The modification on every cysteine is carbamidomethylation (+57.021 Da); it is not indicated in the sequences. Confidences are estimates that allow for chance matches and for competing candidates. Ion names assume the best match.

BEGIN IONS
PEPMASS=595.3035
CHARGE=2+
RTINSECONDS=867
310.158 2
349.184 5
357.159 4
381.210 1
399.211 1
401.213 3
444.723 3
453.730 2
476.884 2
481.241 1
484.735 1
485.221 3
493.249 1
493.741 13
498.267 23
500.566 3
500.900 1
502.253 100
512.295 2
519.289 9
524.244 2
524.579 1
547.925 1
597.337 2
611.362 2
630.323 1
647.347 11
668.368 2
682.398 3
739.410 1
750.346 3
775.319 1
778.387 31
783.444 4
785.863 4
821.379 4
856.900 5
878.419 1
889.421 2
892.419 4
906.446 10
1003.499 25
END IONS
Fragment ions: {"349.184": "y3", "357.159": "internal PQM", "444.723": "y8-H2O^2+", "453.730": "y8^2+", "485.221": "internal PQMQ", "493.249": "y9-H2O^2+", "493.741": "y9-NH3^2+", "502.253": "y9^2+", "519.289": "y5", "630.323": "y6-NH3", "647.347": "y6", "778.387": "y7", "889.421": "y8-NH3", "906.446": "y8", "1003.499": "y9"}
Match: SVPQMQGISSR, confident
Modified residues: none | Chemical formula: C48H84N16O17S | Mass error: +0.3 ppm | Share of listed intensity explained: 73% | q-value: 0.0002 | Measured neutral mass: 1188.592 Da | Residues the ladder does not order: S1-V2, G7-I8, S9-R11

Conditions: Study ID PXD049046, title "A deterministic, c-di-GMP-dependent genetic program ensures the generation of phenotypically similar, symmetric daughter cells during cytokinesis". The sample was sourced from Myxococcus xanthus. Recorded for this sample: material: cells; treatment: biotin 100 µM and cephalexin 35 µg/ml; time: 4 h; medium: 1% CTT liquid medium; extract: streptavidin enrichment of biotinylated proteins, on-bead tryptic digest. Digestion: trypsin. Acquisition details: instrument Orbitrap Exploris 480, fragmentation HCD.